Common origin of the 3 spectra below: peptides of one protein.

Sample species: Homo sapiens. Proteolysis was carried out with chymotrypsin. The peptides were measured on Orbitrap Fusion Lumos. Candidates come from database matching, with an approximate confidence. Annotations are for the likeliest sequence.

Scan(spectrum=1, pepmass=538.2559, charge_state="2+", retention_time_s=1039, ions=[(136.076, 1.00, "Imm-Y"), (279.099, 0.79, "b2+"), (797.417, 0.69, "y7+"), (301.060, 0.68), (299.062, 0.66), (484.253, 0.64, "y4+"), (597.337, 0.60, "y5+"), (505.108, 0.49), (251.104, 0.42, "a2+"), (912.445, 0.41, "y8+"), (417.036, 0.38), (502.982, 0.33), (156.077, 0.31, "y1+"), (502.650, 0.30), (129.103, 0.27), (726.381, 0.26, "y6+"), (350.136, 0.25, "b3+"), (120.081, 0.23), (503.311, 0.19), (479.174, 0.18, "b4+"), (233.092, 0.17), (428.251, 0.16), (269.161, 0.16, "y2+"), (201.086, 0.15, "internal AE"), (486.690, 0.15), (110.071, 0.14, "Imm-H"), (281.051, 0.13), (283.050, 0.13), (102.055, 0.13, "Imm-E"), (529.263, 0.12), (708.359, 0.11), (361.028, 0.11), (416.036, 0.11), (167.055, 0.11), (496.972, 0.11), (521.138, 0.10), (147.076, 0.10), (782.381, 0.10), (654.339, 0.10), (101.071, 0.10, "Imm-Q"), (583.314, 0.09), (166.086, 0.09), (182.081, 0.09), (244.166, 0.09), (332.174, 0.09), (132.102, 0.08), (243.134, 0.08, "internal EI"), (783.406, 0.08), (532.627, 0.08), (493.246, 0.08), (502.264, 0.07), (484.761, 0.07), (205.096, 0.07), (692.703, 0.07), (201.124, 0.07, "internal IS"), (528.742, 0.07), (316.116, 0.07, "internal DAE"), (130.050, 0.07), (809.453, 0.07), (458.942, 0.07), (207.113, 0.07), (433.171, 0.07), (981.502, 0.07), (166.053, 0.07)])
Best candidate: YDAEISQIH
How sure: 0.99

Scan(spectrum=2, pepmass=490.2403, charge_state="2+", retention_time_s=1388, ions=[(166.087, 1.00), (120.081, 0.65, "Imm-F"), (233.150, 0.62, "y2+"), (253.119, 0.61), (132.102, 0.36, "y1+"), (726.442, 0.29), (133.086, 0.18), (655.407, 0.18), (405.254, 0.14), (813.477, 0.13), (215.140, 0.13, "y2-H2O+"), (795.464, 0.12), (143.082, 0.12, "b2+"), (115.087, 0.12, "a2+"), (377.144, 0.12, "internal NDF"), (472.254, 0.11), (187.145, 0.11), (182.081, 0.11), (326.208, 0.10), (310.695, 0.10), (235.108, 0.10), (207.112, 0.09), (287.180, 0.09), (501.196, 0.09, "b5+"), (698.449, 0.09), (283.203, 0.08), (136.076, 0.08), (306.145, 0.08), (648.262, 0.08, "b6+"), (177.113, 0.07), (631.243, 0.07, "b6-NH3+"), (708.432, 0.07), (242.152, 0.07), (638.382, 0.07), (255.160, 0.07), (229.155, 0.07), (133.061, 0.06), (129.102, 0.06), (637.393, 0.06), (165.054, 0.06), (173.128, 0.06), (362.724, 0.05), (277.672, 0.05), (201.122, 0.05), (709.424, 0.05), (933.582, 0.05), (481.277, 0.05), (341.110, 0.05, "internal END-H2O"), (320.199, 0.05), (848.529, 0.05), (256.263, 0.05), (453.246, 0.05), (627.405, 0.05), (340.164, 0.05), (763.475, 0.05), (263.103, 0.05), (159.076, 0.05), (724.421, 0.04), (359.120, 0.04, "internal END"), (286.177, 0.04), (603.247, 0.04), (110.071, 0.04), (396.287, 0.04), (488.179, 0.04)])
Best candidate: AAENDFVTL
How sure: 0.99

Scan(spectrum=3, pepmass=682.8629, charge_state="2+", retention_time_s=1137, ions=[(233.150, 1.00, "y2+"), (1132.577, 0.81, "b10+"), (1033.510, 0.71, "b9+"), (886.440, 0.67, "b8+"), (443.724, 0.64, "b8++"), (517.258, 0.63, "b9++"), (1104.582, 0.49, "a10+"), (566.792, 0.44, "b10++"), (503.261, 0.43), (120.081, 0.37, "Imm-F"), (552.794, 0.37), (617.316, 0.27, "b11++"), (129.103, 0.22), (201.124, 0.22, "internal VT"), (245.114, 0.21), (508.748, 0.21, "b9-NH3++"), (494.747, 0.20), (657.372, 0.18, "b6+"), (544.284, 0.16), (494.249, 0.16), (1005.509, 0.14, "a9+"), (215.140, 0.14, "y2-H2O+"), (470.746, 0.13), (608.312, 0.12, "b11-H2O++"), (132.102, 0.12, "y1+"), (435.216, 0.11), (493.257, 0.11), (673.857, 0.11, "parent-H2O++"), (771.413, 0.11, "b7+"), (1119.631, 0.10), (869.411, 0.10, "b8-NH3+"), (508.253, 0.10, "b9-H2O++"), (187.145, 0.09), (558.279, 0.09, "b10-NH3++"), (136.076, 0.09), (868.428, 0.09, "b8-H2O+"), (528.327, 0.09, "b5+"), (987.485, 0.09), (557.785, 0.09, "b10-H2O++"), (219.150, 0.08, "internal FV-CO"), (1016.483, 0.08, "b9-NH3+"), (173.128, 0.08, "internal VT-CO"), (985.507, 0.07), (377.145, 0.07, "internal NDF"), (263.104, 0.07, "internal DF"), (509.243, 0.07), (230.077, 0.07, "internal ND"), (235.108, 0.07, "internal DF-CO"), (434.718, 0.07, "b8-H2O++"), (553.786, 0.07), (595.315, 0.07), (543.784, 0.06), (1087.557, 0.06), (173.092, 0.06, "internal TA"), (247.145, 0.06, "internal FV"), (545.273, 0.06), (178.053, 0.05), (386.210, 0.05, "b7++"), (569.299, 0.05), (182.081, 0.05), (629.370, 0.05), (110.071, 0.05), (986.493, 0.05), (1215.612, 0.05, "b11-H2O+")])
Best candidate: KRTAAENDFVTL
How sure: 0.99

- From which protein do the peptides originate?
  Keratin, type II cytoskeletal 2 epidermal (KRT2, P35908).

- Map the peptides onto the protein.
  KRTAAENDFVTL (274-285), AAENDFVTL (277-285), YDAEISQIH (317-325).

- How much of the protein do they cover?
  Of 639 residues, they cover 21 (3%).